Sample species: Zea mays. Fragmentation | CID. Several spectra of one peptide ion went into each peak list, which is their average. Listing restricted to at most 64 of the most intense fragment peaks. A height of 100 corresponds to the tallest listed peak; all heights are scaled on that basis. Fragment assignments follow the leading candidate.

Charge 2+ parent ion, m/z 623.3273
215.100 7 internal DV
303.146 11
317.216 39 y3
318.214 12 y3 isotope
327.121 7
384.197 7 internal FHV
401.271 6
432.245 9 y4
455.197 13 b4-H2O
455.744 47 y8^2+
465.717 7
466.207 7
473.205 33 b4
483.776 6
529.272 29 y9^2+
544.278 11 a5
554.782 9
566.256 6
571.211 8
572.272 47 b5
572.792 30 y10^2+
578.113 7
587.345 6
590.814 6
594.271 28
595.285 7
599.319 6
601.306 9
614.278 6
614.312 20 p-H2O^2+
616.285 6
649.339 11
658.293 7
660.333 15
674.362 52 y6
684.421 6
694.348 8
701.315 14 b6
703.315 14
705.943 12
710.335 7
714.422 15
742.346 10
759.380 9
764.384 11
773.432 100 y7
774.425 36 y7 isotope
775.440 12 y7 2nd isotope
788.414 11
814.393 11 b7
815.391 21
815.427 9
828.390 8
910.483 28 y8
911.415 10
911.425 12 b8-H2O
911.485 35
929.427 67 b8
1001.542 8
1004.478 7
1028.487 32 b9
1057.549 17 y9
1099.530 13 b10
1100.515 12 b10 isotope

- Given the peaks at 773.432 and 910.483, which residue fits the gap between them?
  Observed difference: 137.051. Matching residue: histidine (H). Residue mass: 137.059.

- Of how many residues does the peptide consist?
  It has 11 residues.

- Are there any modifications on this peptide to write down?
  No reportable modification.

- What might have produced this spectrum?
  1) TSFHVELDVAK (prob. 99%)

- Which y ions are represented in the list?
  y3, y4, y6, y7, y8, y9 and y10.

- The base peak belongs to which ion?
  The ion observed at m/z 773.432 is y7. It represents the last 7 residues (VELDVAK), charge 1+.

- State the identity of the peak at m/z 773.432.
  mz=773.432; ion=y7; description=the last 7 residues (VELDVAK), charge 1+